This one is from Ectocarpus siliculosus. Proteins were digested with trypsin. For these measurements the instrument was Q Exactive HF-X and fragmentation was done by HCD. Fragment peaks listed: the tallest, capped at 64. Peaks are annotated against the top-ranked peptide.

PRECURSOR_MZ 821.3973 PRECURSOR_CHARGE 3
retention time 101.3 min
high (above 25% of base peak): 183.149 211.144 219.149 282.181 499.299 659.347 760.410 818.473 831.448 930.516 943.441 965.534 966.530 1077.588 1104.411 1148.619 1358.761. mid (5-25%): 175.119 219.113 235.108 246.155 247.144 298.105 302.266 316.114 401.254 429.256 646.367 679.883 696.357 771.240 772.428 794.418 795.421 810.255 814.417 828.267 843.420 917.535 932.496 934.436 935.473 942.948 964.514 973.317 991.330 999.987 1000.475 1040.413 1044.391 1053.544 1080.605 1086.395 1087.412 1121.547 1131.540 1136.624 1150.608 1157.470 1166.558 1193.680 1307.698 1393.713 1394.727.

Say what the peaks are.
175.119	y1
246.155	y2
499.299	y5
646.367	y6
760.410	y7
831.448	y8
930.516	y9
1077.588	y10
1148.619	y11
1358.761	y13
679.883	y13++
771.240	b6
828.267	b7
991.330	b8
1104.411	b9
814.417	y8-NH3
810.255	b7-H2O
973.317	b8-H2O
1086.395	b9-H2O
183.149	IP-CO internal
211.144	IP internal
219.113	AF internal
219.149	FV-CO internal
247.144	FV internal
282.181	PIA internal
298.105	EEG-H2O internal
316.114	EEG internal

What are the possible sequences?
#1 SYM(+15.99)DEEGYIPIAFVANFPGVAR	99%